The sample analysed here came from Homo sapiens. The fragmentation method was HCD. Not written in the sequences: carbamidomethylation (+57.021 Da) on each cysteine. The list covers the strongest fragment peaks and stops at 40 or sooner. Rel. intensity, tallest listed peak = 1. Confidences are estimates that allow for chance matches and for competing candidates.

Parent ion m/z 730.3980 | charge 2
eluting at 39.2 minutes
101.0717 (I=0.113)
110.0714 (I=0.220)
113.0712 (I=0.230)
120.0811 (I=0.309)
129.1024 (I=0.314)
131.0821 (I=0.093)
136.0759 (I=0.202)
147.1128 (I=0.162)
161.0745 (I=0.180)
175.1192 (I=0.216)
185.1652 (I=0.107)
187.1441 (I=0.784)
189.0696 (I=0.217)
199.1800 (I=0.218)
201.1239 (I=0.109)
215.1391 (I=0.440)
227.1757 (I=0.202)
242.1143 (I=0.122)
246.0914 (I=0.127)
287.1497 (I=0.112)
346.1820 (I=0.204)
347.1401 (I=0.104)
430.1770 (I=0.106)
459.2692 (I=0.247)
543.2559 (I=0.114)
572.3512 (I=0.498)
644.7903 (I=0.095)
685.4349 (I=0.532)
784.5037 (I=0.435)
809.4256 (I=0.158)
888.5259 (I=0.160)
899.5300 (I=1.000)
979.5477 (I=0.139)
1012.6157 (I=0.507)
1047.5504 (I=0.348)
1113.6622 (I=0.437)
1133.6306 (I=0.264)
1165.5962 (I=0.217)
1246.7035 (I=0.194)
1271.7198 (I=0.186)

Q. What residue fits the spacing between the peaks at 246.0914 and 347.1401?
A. gap=101.0487; residue=threonine (T); residue mass=101.0477

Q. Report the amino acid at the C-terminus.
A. Arginine (R)

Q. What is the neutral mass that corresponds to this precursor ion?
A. The neutral mass is 1458.781 Da, from (m/z − 1.00728) × 2.

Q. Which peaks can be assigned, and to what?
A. 175.1192 = y1 +R | 346.1820 = y3 +NG | 459.2692 = y4 +I | 572.3512 = y5 +L | 685.4349 = y6 +I | 784.5037 = y7 +V | 899.5300 = y8 +D | 1012.6157 = y9 +I | 1113.6622 = y10 +T | 1271.7198 = y12 +GT | 189.0696 = b2 +GM | 246.0914 = b3 +G | 347.1401 = b4 +T | 430.1770 = b5-H2O | 543.2559 = b6-H2O | 161.0745 = a2 | 187.1441 = internal-TI-CO | 199.1800 = internal-IL-CO | 215.1391 = internal-TI | 227.1757 = internal-IL

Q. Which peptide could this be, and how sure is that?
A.
1. GMGTTIDVILINGR (prob. 99%)

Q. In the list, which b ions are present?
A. b2, b3 and b4.

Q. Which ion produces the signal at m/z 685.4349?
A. The m/z 685.4349 peak is y6, meaning the last 6 residues (ILINGR), charge 1+.

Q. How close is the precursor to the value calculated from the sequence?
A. That is an error of -3.4 ppm, since the calculated m/z is 730.4005.

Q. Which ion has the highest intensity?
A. The m/z 899.5300 peak is y8, meaning the last 8 residues (DVILINGR), charge 1+.